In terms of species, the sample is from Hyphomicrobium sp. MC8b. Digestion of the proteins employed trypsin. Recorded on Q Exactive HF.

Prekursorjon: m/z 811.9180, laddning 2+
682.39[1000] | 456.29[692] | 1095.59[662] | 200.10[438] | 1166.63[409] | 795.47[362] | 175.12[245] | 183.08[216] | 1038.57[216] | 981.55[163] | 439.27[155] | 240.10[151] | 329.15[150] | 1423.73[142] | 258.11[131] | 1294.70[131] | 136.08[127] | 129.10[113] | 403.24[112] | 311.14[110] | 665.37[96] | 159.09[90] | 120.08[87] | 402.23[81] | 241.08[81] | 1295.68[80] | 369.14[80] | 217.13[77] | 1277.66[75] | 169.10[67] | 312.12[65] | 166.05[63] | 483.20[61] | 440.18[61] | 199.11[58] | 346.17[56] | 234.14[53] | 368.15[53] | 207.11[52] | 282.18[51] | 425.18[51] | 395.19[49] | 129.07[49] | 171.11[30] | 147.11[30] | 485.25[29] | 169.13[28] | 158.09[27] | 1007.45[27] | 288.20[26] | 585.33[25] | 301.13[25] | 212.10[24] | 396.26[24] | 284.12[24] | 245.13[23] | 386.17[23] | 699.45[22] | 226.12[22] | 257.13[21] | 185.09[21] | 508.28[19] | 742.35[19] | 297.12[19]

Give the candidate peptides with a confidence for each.
1) AQEQAGGWLPEPAIR: confident, 99%

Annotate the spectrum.
175.12 y1
288.20 y2
456.29 y4
585.33 y5
682.39 y6
795.47 y7
981.55 y8
1038.57 y9
1095.59 y10
1166.63 y11
1294.70 y12
1423.73 y13
200.10 b2
329.15 b3
158.09 y1-NH3
439.27 y4-NH3
665.37 y6-NH3
1277.66 y12-NH3
183.08 b2-NH3
311.14 b3-H2O
312.12 b3-NH3
440.18 b4-NH3
129.07 int AG
169.10 int PA
240.10 int QE-H2O
257.13 int QAG
258.11 int QE
282.18 int PAI
301.13 int GGW
386.17 int QEQ
395.19 int PEPA
159.09 Imm-W

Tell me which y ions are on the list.
y1, y2, y4, y5, y6, y7, y8, y9, y10, y11, y12 and y13.